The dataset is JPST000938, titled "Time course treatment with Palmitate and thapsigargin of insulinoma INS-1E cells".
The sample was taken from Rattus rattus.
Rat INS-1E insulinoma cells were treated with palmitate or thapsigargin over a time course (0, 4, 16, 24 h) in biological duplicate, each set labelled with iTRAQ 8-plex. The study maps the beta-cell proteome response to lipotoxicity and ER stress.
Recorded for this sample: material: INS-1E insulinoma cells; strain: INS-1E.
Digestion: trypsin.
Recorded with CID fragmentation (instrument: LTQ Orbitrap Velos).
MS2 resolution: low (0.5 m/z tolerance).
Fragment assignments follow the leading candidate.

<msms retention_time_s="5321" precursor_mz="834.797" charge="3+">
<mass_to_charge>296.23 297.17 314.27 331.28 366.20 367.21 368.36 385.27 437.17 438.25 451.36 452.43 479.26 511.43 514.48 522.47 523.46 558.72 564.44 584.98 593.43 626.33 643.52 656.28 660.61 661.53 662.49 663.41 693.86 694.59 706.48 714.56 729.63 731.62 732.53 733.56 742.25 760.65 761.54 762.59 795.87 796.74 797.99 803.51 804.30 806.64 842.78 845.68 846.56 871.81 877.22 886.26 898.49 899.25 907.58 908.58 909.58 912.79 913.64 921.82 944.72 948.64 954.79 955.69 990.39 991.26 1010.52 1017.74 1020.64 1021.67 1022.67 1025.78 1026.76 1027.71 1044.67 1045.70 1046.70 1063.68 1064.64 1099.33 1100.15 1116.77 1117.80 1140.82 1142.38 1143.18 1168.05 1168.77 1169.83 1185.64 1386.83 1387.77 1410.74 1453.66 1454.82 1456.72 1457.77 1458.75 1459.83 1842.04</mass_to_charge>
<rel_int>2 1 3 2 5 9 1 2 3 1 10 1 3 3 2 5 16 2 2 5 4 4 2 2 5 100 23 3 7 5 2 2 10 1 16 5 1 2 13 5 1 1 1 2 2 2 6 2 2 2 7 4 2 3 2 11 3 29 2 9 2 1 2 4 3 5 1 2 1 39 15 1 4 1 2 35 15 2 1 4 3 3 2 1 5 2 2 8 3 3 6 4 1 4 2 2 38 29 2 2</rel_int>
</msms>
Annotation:
y3	661.53
b6	1021.67
b9	1457.77
y7	1045.70
b9 13C	1458.75
b13-H2O++ or y13-NH3++	912.79
y4	732.53
y7++	523.46
b6 13C	1022.67
y7 13C	1046.70
b4	761.54
b5	908.58
b9++	729.63
y1	451.36
y4++	367.21
b13++	921.82
b7	1168.77
b12-H2O++	877.22
b8++	693.86
b8	1386.83
b4 13C	762.59
b12++	886.26
b8 13C	1387.77
b5 13C	909.58
b7 13C	1169.83
y8	1116.77
y4-H2O	714.56
y8 13C	1117.80
b13	1842.04
y1 13C	452.43
Leading candidate: (itraq8)-EDLVFIFW(diox)APESAPLK(itraq8)
Match confidence: 90%
Modifications: an iTRAQ 8-plex tag on the N-terminus, dioxidation on W8 and an iTRAQ 8-plex tag on K16; Explained intensity: 70%; Bonds covered: 9 of 15; Observed mass: 2501.369 Da; Stretches of unproven order: E1-V4, P10-S12, P14-L15